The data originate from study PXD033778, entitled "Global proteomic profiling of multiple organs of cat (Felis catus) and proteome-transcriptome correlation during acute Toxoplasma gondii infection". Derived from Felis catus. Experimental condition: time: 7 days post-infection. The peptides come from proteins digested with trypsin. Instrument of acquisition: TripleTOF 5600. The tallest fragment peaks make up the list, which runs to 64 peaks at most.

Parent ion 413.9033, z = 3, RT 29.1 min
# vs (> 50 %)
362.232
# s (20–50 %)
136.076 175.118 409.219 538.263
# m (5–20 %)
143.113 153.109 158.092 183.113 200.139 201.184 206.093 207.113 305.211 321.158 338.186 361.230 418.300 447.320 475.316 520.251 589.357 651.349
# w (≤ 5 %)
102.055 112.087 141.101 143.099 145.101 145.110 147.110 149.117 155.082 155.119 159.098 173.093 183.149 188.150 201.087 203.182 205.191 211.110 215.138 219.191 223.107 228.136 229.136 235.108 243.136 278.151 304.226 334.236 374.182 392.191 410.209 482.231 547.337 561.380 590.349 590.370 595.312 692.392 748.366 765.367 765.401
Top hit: (itraq8)-GINLEAYR
Match confidence: 99%
Other possibilities: none in contention
Mods: an iTRAQ 8-plex tag on the N-terminus
Formula: C48[13C]7H90N15[15N]O16
Monoisotopic mass: 1238.6926 Da
Precursor error: -3.6 ppm
Backbone bonds with an ion: 7 of 7
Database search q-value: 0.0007
Observed mass: 1238.688 Da
Residues the ladder does not order: none
Peaks accounted for: imm. E at 102.06, imm. R-NH3 at 112.09, imm. Y at 136.08, y1-NH3 at 158.09, y1-NH3 isotope at 159.10, EA-CO internal at 173.09, y1 at 175.12, IN-CO internal at 200.14, EA internal at 201.09, AY-CO internal at 207.11, LE-CO internal at 215.14, IN internal at 228.14, AY internal at 235.11, LE internal at 243.14, tag ion at 305.21, y2-NH3 at 321.16, a1 at 334.24, y2 at 338.19, b1 at 362.23, y3-NH3 at 392.19, y3 at 409.22, a2 at 447.32, b2 at 475.32, y4-H2O at 520.25, y4 at 538.26, b3 at 589.36, y5 at 651.35, y6-NH3 at 748.37, y6 at 765.40